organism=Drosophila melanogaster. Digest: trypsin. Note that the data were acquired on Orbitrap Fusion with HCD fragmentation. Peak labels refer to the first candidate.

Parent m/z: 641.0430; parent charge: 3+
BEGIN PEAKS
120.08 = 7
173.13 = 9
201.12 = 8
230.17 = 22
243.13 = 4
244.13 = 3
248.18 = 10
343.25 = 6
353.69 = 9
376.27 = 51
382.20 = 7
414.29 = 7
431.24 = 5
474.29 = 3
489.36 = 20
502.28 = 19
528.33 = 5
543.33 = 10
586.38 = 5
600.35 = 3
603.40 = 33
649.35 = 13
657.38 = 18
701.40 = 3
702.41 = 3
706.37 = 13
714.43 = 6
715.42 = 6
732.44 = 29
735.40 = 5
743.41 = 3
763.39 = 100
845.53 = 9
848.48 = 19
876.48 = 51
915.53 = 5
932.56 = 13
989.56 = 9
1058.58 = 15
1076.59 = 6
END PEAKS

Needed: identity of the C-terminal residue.
K (lysine).

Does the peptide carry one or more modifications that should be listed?
Yes, it has a TMT 6/10/11-plex tag on the N-terminus and a TMT 6/10/11-plex tag on K14.

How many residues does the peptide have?
14 residues in total.

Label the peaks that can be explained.
120.08  F immonium
173.13  LS-CO internal
201.12  LS internal
230.17  intact tag
243.13  LE internal
376.27  y1
431.24  b2
474.29  a3
489.36  y2
502.28  b3
586.38  y3-NH3
603.40  y3
649.35  b4
706.37  b5
714.43  y4-H2O
715.42  y4-NH3
732.44  y4
735.40  a6
763.39  b6
845.53  y5
848.48  a7
876.48  b7
915.53  y6-NH3
932.56  y6
989.56  b8
1058.58  b9-H2O
1076.59  b9

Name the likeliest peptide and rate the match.
(+229.16)-SNAFGGILSLENLK(+229.16)
Conf.: very high

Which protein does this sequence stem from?
E3 ubiquitin-protein ligase Ufd4 (Ufd4, Q9VL06), residues 2456 to 2469.

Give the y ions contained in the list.
y1, y2, y3, y4, y5 and y6.